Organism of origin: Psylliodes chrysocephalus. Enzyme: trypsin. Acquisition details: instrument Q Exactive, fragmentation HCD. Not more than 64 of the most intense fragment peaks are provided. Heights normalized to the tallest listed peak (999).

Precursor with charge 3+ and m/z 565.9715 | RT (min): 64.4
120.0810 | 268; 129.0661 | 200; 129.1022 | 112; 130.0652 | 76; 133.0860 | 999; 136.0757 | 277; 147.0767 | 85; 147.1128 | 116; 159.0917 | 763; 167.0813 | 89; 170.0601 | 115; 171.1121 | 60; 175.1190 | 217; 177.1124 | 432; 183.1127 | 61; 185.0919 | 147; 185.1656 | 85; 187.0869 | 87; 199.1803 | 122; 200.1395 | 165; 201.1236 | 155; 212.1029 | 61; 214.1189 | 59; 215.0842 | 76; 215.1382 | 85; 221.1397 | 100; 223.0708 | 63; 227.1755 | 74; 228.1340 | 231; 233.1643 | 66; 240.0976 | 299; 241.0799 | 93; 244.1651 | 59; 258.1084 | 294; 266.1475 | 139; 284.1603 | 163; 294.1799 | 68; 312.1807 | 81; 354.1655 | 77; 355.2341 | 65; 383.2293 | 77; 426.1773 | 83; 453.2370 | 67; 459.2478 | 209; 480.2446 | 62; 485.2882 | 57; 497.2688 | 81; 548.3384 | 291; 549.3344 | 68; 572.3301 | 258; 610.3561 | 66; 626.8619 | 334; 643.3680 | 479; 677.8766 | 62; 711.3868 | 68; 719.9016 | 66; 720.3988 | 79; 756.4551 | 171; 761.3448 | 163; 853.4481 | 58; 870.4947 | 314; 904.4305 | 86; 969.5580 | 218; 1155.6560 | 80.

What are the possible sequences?
EQWPSVVNIAIFHR
Match confidence: 99%

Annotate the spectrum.
immonium F (120.0810), immonium W (159.0917), internal PS-18 (167.0813), y1 (175.1190), internal PS (185.0919), internal NI-28 (200.1395), internal VN (214.1189), internal NI (228.1340), b2-18 (240.0976), b2-17 (241.0799), b2 (258.1084), internal PSV-18 (266.1475), internal PSV (284.1603), y2 (312.1807), internal PSVV (383.2293), b3-18 (426.1773), y3 (459.2478), y8^2+ (485.2882), internal PSVVN (497.2688), y4 (572.3301), internal PSVVNI (610.3561), y11^2+ (626.8619), y5 (643.3680), y12-17^2+ (711.3868), y12^2+ (719.9016), y12^2+ isotope (720.3988), y6 (756.4551), y7 (870.4947), y8 (969.5580), y10 (1155.6560)